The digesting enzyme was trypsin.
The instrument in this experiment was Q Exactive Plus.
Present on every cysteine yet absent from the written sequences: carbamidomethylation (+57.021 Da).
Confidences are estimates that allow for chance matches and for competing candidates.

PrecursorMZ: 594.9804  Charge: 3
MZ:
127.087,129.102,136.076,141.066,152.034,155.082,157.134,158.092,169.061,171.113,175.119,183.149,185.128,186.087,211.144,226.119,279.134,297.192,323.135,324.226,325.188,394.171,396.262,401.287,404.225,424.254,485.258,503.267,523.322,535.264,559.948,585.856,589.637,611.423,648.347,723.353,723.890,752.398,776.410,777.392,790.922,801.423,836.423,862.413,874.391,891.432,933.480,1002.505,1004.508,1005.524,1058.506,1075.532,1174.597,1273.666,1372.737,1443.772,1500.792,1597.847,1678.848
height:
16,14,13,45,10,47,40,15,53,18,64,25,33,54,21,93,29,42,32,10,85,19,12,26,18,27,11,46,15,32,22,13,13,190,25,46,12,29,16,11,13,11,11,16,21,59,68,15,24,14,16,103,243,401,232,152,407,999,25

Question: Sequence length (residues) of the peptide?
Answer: The peptide has 17 residues.

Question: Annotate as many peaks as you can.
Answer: y1 at 175.119; y4 at 503.267; y9 at 1075.532; y10 at 1174.597; y11 at 1273.666; y12 at 1372.737; y13 at 1443.772; y14 at 1500.792; y15 at 1597.847; b2 at 186.087; y4-H2O at 485.258; y7-NH3 at 874.391; y9-NH3 at 1058.506; b2-NH3 at 169.061; b4-NH3 at 323.135; b5-NH3 at 394.171; a2 at 158.092; internal PG-CO at 127.087; internal PG at 155.082; internal AI-CO at 157.134; internal AV at 171.113; internal AI at 185.128; internal PGA at 226.119; internal PGAV at 325.188; internal PGAVV at 424.254; internal PGAVVV at 523.322

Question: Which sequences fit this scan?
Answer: ANPGAVVVAIICDRGDR
Confidence: firm

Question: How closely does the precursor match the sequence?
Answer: By calculation the m/z is 594.9808, which means an error of -0.7 ppm.

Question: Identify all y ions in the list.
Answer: y1, y4, y9, y10, y11, y12, y13, y14 and y15.